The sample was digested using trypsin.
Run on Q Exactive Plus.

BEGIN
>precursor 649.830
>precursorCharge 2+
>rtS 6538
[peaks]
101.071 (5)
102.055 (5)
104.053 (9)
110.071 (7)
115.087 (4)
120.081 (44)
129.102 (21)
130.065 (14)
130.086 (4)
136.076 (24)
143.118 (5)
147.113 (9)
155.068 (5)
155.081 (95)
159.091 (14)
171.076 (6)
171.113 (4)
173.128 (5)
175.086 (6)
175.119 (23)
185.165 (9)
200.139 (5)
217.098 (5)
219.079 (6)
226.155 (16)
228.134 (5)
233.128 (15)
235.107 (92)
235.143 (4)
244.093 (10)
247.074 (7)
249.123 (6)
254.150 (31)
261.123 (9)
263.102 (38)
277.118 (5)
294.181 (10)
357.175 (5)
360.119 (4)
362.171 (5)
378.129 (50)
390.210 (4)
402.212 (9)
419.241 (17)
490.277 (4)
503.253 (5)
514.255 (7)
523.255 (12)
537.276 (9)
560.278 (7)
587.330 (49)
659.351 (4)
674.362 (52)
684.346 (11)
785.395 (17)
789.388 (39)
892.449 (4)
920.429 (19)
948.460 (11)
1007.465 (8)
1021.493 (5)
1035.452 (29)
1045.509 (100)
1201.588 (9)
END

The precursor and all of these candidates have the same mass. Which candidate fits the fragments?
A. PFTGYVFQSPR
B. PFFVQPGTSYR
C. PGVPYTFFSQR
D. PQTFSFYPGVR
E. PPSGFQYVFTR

PGVPYTFFSQR, labeled C. Matching the b and y ions to the spectrum gives 2 for A, 2 for B, 11 for C, 3 for D and 2 for E.

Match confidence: almost certain, 99%
Fragment ions:
1045.509 y8
155.081 b2
120.081 F immonium
254.150 b3
136.076 Y immonium
175.119 y1
785.395 y6
226.155 a3
523.255 y8^2
948.460 y7
684.346 y5
1201.588 y10
537.276 y4
514.255 y8-H2O^2
101.071 Q immonium
362.171 int(PYT)
390.210 y3